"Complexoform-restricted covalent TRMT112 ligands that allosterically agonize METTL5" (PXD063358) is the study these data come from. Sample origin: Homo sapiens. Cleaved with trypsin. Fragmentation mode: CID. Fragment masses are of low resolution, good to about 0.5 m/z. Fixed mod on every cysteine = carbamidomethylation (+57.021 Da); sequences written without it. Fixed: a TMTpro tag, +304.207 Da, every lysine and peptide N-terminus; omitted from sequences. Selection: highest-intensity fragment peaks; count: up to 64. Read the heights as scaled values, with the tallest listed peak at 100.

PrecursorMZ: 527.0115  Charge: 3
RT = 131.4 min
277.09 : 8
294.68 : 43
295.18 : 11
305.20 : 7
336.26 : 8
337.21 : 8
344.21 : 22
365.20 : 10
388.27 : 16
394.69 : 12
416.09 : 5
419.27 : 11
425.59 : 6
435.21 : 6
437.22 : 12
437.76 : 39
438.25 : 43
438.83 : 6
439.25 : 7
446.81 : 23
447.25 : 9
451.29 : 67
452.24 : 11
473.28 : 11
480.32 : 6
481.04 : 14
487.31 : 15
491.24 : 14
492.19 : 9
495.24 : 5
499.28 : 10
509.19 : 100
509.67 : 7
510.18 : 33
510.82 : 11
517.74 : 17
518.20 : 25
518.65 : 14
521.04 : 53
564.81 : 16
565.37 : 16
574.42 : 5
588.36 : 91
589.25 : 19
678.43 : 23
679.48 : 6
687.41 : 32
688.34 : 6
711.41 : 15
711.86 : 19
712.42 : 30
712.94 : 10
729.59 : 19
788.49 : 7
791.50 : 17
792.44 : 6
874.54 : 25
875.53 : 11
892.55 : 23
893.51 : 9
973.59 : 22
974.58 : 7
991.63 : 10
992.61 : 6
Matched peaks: {"y2": 588.36, "y1": 451.29, "prec-H2O³⁺": 521.04, "y2²⁺": 294.68, "b5-H2O²⁺": 437.76, "y3": 687.41, "b5-H2O": 874.54, "b5²⁺": 446.81, "b5": 892.55, "b3": 678.43, "b6-H2O": 973.59, "y3²⁺": 344.21, "y2 M+1": 589.25, "b4": 791.50, "b2": 565.37, "b7²⁺": 564.81, "b6-H2O²⁺": 487.31, "y4²⁺": 394.69, "y1 M+1": 452.24, "b5-H2O M+1": 875.53, "b6": 991.63, "b5 M+1": 893.51, "y4": 788.49, "b6-H2O M+1": 974.58, "b6 M+1": 992.61, "y3 M+1": 688.34, "b4 M+1": 792.44, "b3 M+1": 679.48}
Leading candidate: LFLLTVHK
Conf.: 99%
PTMs: only the fixed ones | Theoretical neutral mass: 1578.0154 Da | Precursor error: -1.7 ppm | Backbone bonds with an ion: 6 of 7 | From protein: Tyrosine-protein kinase BTK (BTK, Q06187)